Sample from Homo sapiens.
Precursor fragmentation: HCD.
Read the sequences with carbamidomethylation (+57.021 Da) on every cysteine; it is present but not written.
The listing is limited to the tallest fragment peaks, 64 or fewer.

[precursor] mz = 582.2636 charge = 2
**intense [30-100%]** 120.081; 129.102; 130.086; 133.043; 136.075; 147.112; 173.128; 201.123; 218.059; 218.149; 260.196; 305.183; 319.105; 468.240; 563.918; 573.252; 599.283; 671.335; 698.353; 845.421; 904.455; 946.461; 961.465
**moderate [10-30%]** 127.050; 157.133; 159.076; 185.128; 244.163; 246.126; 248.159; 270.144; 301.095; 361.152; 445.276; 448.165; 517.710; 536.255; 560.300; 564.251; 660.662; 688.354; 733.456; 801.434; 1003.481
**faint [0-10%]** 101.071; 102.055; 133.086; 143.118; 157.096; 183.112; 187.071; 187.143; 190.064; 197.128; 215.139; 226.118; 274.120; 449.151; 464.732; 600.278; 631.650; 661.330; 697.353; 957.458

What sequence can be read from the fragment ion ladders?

Precursor (2+) at m/z 582.2636: neutral mass 1162.513 Da.

From a start of water plus a proton (19.018), the y ions read from the C-terminal end:
y1 147.112: +128.094 = K
y2 218.149: +71.037 = A
y3 305.183: +87.034 = S
y4 468.240: +163.057 = Y
y5 599.283: +131.043 = M
y6 698.353: +99.070 = V
y7 845.421: +147.068 = F
y8 946.461: +101.040 = T
y9 1003.481: +57.020 = G
Mass difference, last y ion to MH+: 160.04 = C(+57.02)

Starting from a proton (1.007), the b series reads from the N-terminus:
b2 218.059: +217.052 = tentatively C(+57.02) + G, order unknown
b3 319.105: +101.046 = T

Matched peptide: CGTFVMYSAK. Calculated mass: 1162.515 Da.

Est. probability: 0.99
What each peak is:
m/z 120.08: immonium F
m/z 129.10: y1-H2O
m/z 130.09: y1-NH3
m/z 133.04: a1
m/z 136.08: immonium Y
m/z 147.11: y1
m/z 159.08: int GT
m/z 190.06: a2
m/z 201.12: y2-NH3
m/z 218.06: b2
m/z 218.15: y2
m/z 301.10: b3-H2O
m/z 305.18: y3
m/z 319.11: b3
m/z 448.17: b4-H2O
m/z 464.73: y8-H2O²⁺
m/z 468.24: y4
m/z 573.25: precursor-H2O²⁺
m/z 599.28: y5
m/z 698.35: y6
m/z 845.42: y7
m/z 946.46: y8
m/z 1003.48: y9